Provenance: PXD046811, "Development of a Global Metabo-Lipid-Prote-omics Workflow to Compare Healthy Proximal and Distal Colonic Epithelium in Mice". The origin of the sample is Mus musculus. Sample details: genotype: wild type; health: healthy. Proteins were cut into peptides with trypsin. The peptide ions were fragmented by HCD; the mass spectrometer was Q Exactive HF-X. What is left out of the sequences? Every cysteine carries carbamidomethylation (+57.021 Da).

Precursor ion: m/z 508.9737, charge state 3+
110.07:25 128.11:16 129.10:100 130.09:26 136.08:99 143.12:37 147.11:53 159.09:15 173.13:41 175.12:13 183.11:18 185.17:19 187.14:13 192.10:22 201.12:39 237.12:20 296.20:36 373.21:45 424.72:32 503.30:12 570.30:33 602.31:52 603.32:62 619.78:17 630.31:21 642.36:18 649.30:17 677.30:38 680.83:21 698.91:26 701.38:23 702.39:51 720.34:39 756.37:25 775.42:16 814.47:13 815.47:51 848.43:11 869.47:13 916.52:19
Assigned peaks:
ion	m/z
y1 +K	147.11
y11(2+)	642.36
y12(2+) +L	698.91
y1-H2O	129.10
y1-NH3	130.09
y2-NH3	201.12
parent-NH3(3+)	503.30
immonium H	110.07
Best hit: KLSRPFQSIIHAK - high
PTMs: none
Formula: C70H117N21O17
Theoretical neutral mass: 1523.8936 Da
Precursor error: +3.7 ppm
Share of listed intensity explained: 24%
Cleavages seen: 3 of 12
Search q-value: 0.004
Protein's organism: Mus musculus
Neutral mass: 1523.899 Da
Order not shown by the fragments: S3-A12
Likely co-fragmented peptide: VTLVSAAPEK, 2+, precursor 507.80. Ions: y3 373.21, y6 602.31, y7 701.38, y8 814.47